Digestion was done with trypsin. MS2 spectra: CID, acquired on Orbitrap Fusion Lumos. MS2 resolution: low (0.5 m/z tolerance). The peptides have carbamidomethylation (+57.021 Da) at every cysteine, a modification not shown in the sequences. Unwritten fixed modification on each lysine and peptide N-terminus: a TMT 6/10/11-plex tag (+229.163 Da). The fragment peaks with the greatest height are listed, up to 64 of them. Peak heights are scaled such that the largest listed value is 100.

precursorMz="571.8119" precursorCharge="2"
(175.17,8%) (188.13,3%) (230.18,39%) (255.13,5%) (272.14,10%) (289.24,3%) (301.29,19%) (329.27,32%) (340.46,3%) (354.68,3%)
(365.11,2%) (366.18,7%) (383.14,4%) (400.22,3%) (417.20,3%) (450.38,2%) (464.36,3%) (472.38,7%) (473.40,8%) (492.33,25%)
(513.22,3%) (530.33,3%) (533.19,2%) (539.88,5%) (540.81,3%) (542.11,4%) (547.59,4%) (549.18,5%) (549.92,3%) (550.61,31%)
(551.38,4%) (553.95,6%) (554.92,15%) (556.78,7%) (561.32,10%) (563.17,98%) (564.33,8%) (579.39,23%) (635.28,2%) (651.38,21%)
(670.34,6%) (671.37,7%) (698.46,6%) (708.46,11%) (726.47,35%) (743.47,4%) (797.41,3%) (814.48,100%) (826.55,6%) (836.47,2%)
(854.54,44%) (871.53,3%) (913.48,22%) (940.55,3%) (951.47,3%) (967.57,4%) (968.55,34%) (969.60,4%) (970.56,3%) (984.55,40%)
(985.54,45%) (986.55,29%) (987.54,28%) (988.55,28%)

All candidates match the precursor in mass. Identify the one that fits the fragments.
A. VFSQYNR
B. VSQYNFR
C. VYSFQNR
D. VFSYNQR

Selected: C, VYSFQNR. Matched b and y ions stand at 7 for A, 4 for B, 12 for C and 7 for D.

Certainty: high, 99%
What each peak is:
175.17,y_1
272.14,y_2-NH3
289.24,y_2
301.29,a_1
329.27,b_1
400.22,y_3-NH3
417.20,y_3
464.36,a_2
492.33,b_2
561.32,b_3-H2O
563.17,p-H2O²⁺
579.39,b_3
651.38,y_5
698.46,a_4
708.46,b_4-H2O
726.47,b_4
797.41,y_6-NH3
814.48,y_6
826.55,a_5
836.47,b_5-H2O
854.54,b_5
940.55,a_6
951.47,b_6-NH3
968.55,b_6
969.60,b_6 M+1